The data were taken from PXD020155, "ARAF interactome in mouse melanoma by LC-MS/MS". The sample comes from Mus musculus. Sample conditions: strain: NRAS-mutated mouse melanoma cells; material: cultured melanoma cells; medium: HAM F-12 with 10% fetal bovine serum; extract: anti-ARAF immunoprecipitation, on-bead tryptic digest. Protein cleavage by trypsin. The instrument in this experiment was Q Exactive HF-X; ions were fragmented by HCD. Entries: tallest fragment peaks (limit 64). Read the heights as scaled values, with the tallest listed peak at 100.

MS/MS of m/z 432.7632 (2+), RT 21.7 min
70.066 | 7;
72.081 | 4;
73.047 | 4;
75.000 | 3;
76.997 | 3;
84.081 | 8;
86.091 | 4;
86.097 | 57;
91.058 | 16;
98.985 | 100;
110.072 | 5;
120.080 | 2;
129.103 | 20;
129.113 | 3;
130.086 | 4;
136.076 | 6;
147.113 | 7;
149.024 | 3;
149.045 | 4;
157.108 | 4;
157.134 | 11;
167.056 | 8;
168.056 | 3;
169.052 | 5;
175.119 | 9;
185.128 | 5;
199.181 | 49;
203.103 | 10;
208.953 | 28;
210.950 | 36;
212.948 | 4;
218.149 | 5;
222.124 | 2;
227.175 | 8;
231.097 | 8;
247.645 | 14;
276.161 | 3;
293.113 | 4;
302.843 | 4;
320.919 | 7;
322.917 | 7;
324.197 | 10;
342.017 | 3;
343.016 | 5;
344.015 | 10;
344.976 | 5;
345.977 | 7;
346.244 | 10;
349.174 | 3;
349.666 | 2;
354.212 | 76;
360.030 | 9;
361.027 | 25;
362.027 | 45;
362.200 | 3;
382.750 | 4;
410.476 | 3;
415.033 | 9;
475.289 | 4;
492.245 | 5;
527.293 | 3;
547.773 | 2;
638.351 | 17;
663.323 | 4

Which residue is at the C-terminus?
K, that is, lysine.

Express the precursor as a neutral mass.
With 1.00728 as the proton mass, (m/z − 1.00728) × 2 = 863.512 Da.

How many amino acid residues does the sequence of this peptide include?
7 residues.

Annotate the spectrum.
147.113 = y1, 218.149 = y2, 346.244 = y3, 475.289 = y4, 638.351 = y5, 227.175 = b2, 324.197 = b5^2, 129.103 = y1-H2O, 130.086 = y1-NH3, 199.181 = a2, 492.245 = YEKA internal, 84.081 = K-NH3 immonium, 86.097 = L/I immonium, 136.076 = Y immonium

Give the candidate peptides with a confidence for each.
LIYEKAK (strong)

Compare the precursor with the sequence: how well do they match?
Theoretical m/z 432.7631; mass error +0.2 ppm.

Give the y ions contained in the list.
y1, y2, y3, y4 and y5.

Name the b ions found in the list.
b2 and b5.